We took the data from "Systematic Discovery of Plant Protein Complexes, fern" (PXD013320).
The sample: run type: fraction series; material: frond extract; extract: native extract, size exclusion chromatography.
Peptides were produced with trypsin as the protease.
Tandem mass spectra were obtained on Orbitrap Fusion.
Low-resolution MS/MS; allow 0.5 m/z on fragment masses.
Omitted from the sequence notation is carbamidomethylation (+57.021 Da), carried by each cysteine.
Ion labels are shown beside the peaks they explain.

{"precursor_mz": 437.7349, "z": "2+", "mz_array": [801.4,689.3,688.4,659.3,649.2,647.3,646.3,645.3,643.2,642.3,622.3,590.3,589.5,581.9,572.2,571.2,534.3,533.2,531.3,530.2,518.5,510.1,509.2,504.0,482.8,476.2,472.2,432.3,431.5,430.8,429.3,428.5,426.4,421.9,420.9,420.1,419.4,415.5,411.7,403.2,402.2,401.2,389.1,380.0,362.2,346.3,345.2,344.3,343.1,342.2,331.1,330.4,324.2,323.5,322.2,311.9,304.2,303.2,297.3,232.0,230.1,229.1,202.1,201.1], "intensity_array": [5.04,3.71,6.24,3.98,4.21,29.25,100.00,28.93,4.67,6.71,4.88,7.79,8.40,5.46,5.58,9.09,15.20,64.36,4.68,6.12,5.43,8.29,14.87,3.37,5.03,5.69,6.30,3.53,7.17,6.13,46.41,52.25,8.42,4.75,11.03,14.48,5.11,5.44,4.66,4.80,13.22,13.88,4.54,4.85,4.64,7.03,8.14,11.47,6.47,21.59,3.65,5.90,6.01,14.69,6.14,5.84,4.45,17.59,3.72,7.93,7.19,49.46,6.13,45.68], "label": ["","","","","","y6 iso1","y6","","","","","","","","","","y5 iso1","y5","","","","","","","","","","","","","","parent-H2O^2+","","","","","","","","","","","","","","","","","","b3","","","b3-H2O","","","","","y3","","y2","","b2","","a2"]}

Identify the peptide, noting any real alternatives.
IDLTEAGR
Posterior probability: 0.85

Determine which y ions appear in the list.
y2, y3, y5 and y6.